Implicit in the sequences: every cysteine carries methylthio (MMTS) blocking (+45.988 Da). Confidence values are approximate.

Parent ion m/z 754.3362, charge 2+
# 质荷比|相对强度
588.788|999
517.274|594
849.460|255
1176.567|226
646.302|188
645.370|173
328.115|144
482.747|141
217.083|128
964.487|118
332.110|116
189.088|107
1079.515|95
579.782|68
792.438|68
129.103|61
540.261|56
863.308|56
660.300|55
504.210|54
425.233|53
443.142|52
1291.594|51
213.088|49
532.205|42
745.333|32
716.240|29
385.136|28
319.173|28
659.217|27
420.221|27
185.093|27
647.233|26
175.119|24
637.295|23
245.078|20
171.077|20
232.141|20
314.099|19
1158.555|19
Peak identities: 175.12: y1+, 185.09: internal DP-CO, 189.09: a2+, 213.09: internal DP, 217.08: b2+, 232.14: y2+, 245.08: internal ED, 314.10: b3-H2O+, 319.17: y3+, 328.12: internal DPD, 332.11: b3+, 385.14: internal PDDG, 420.22: y4+, 425.23: y8++, 443.14: internal DPDD, 482.75: y9++, 517.27: y5+, 532.21: internal PDDGF, 540.26: y10++, 579.78: y11-H2O++, 588.79: y11++, 637.30: y12-H2O++, 645.37: y6+, 646.30: y12++, 659.22: b6+, 660.30: internal PDDGFK, 716.24: b7+, 745.33: prec-H2O++, 792.44: y7+, 849.46: y8+, 863.31: b8+, 964.49: y9+, 1079.52: y10+, 1158.56: y11-H2O+, 1176.57: y11+, 1291.59: y12+
Top hit: SEDPDDGFKPTSGR
ID confidence: 99%
Modified residues: none
Calculated mass: 1506.6587 Da
Error: -0.5 ppm
Cleavages seen: 12 of 13
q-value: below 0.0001
Neutral mass: 1506.658 Da
Cleavage: one end was not made by the enzyme
Residues the ladder does not order: S1-E2

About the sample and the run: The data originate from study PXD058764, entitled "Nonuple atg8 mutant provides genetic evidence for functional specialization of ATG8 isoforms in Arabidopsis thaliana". Organism: Arabidopsis thaliana. The sample: strain: Col-0; material: seedlings, 7-day-old; extract: streptavidin pull-down of biotinylated proteins, on-bead trypsin digest. Proteolytic enzyme: trypsin. Instrument and fragmentation method: Orbitrap Exploris 480, HCD.